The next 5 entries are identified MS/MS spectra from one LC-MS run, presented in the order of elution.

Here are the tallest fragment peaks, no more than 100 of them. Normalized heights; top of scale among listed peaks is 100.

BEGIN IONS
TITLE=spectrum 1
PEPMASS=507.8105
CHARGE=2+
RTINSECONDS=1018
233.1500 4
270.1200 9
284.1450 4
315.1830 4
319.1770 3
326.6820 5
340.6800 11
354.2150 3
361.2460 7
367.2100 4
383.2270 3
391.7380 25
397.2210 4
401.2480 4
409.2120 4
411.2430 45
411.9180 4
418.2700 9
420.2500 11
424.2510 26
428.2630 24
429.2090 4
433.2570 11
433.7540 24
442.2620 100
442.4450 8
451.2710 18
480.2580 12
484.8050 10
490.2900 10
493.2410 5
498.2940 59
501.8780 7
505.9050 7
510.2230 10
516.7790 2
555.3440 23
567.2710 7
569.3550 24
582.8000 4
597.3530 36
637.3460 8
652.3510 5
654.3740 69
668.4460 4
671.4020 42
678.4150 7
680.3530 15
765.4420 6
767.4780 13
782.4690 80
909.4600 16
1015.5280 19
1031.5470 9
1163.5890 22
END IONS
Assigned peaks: 233.1500 -> y2 | 361.2460 -> y3 | 418.2700 -> y4 | 597.3530 -> b5 | 654.3740 -> b6 | 782.4690 -> b7 | 391.7380 -> b7^2 | 442.2620 -> b8^2 | 401.2480 -> y4-NH3 | 367.2100 -> b3-NH3 | 637.3460 -> b6-NH3 | 319.1770 -> b6-NH3^2 | 765.4420 -> b7-NH3 | 383.2270 -> b7-NH3^2 | 433.2570 -> b8-H2O^2 | 433.7540 -> b8-NH3^2 | 569.3550 -> a5
Candidates: {"NIRNVGKTL": "95%"}
Mass error: +8.1 ppm; Precursor neutral mass: 1013.606 Da

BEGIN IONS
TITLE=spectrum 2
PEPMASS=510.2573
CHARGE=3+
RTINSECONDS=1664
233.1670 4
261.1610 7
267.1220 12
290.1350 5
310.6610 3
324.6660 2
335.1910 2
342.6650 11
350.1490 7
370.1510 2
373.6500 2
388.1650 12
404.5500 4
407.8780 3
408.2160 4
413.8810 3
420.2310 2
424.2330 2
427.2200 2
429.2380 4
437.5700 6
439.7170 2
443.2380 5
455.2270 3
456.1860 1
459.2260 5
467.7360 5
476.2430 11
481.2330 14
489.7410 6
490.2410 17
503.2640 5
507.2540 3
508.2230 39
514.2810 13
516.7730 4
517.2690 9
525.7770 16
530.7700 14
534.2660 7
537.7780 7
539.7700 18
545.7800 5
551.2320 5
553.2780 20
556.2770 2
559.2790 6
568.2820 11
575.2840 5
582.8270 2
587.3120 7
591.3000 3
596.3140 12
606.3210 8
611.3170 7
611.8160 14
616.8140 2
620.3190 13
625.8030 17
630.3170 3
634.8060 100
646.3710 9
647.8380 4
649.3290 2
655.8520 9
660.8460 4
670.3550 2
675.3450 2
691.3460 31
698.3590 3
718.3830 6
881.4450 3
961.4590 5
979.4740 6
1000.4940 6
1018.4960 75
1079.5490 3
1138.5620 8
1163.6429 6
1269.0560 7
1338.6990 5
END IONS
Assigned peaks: 290.1350 -> y3 | 718.3830 -> y7 | 881.4450 -> y8 | 1018.4960 -> y9 | 553.2780 -> y10^2 | 634.8060 -> y11^2 | 691.3460 -> y12^2 | 261.1610 -> b2 | 424.2330 -> b3 | 324.6660 -> b5^2 | 534.2660 -> b8^2 | 1138.5620 -> b9 | 620.3190 -> b10^2 | 1338.6990 -> b11 | 698.3590 -> b12^2 | 1000.4940 -> y9-H2O | 625.8030 -> y11-H2O^2 | 630.3170 -> b5-H2O | 525.7770 -> b8-NH3^2 | 611.3170 -> b10-H2O^2 | 611.8160 -> b10-NH3^2 | 660.8460 -> b11-H2O^2 | 233.1670 -> a2 | 370.1510 -> internal-YSH-H2O | 388.1650 -> internal-YSH | 420.2310 -> internal-YKQ | 551.2320 -> internal-YSHY
Candidates: {"FIYSHYKQATVGD": "99%"}
Mass error: +9.3 ppm; Precursor neutral mass: 1527.750 Da

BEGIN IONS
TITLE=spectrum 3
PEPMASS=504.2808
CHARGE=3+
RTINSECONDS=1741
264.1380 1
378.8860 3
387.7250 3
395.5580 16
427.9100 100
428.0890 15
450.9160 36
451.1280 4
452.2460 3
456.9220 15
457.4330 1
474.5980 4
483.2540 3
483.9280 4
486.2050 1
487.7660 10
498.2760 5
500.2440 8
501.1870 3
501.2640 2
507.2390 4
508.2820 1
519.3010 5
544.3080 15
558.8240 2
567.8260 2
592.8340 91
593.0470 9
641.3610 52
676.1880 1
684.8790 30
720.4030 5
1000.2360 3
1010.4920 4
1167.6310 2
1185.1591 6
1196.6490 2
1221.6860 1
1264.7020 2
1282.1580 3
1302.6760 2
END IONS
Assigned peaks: 387.7250 -> y7^2 | 452.2460 -> y8^2 | 487.7660 -> y9^2 | 544.3080 -> y10^2 | 592.8340 -> y11^2 | 641.3610 -> y12^2 | 427.9100 -> y12^3 | 684.8790 -> y13^2 | 456.9220 -> y13^3 | 720.4030 -> y14^2 | 1167.6310 -> y11-NH3 | 519.3010 -> b6-H2O | 498.2760 -> precursor-H2O^3 | 508.2820 -> internal-PPLAE
Candidates: {"AASPPLAEAGAPRRF": "99%"}
Mass error: +10.2 ppm; Precursor neutral mass: 1509.821 Da

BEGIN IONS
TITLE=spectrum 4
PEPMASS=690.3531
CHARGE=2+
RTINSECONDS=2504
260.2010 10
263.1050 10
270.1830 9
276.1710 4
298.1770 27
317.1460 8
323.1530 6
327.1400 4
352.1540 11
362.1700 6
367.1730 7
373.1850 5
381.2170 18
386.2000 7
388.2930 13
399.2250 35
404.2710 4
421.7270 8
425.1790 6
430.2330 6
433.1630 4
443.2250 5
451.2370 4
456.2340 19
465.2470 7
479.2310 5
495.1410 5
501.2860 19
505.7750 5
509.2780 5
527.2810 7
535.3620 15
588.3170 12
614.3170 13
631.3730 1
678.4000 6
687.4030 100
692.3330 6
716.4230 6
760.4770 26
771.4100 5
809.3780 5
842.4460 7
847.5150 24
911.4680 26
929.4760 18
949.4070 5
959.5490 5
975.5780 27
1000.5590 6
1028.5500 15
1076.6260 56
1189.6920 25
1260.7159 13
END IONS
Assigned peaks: 451.2370 -> y3 | 443.2250 -> b5 | 842.4460 -> b8 | 421.7270 -> b8^2 | 929.4760 -> b9 | 465.2470 -> b9^2 | 1028.5500 -> b10 | 588.3170 -> b11^2 | 911.4680 -> b9-H2O | 456.2340 -> b9-H2O^2 | 505.7750 -> b10-H2O^2 | 1000.5590 -> a10 | 323.1530 -> internal-GAGH
Candidates: {"RTGAGHYVSVFW": "95%"}
Mass error: +9.7 ppm; Precursor neutral mass: 1378.692 Da

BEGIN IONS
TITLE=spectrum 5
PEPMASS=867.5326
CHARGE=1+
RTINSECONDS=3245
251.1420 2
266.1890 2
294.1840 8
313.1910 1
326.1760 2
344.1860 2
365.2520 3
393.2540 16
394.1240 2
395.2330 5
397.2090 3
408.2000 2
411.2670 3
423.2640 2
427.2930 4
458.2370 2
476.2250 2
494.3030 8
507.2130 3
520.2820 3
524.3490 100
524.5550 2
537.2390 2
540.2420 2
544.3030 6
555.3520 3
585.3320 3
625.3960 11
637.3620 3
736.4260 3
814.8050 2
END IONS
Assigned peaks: 427.2930 -> y4 | 524.3490 -> y5 | 625.3960 -> y6 | 344.1860 -> b3 | 637.3620 -> b6 | 736.4260 -> b7 | 520.2820 -> b5-H2O | 294.1840 -> internal-PPV | 393.2540 -> internal-PPVV | 395.2330 -> internal-TPPV
Candidates: {"EITPPVVL": "95%"}
Mass error: +16.1 ppm; Precursor neutral mass: 866.525 Da

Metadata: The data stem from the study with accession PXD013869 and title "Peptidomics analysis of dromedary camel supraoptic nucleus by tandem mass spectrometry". The sample originates from Camelus dromedarius. Seasonal peptidomics of the dromedary camel supraoptic nucleus, part of a study linking hypothalamo-neurohypophyseal system adaptation to summer dehydration. Tissue extracts from summer (n=3) and winter (n=4) animals were pooled by season, fractionated by HPLC, and peptide-containing fractions were characterized by LC-MS/MS for qualitative comparison. Supraoptic nucleus extracted in aqueous 2,5-dihydroxybenzoic acid; extracts pooled by season, fractionated on C18 HPLC (HFBA) every 2 min; selected fractions analysed by nano-LC (PepMap C18, formic acid/acetonitrile) MS/MS on Bruker Impact HD with CaptiveSpray. Conditions of this sample: run type: fraction series; material: supraoptic nucleus; setting: summer; extract: aqueous 2,5-dihydroxybenzoic acid extract, C18 HPLC fraction. Data were acquired on peptides that had not been treated with a protease. Acquisition was done on impact HD.